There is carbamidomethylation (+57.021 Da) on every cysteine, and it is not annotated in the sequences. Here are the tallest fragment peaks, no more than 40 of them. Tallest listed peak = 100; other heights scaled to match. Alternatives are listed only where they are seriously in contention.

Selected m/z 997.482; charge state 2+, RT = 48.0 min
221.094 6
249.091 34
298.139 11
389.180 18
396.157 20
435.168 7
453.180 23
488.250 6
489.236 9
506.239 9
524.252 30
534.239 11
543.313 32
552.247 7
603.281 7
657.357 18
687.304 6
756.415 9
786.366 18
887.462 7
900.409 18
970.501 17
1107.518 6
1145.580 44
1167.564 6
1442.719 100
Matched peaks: 543.313 (y(5)); 657.357 (y(6)); 756.415 (y(7)); 1145.580 (y(10)); 1442.719 (y(13)); 249.091 (b(2)); 396.157 (b(3)); 453.180 (b(4)); 552.247 (b(5)); 389.180 (b(4)-CH4SO); 435.168 (b(4)-H2O); 488.250 (b(5)-CH4SO); 534.239 (b(5)-H2O); 221.094 (a(2)); 524.252 (a(5)); 298.139 (int(PAE)); 489.236 (int(PYEV))
Best candidate: M[Oxidation]TFGVPAEPYEVNPAVEK
Posterior probability: 90%
PTMs: oxidation on M1; Chemical formula: C90H136N20O29S; Bonds covered: 8 of 17; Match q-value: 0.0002; Observed mass: 1992.949 Da

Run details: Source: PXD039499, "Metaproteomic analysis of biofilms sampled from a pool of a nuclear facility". Bead-beating extraction, short SDS-PAGE band, reduction and alkylation, trypsin digestion; nanoLC on C18, 60 min gradient, Q Exactive HF data-dependent top20. Sample conditions: organism: biofilm bacterial community (Sphingomonas, Caulobacter, Acidovorax); material: biofilm scraped from pool wall; setting: storage pool for radioactive materials in a nuclear facility. Proteolysis: trypsin. The data come from Q Exactive HF.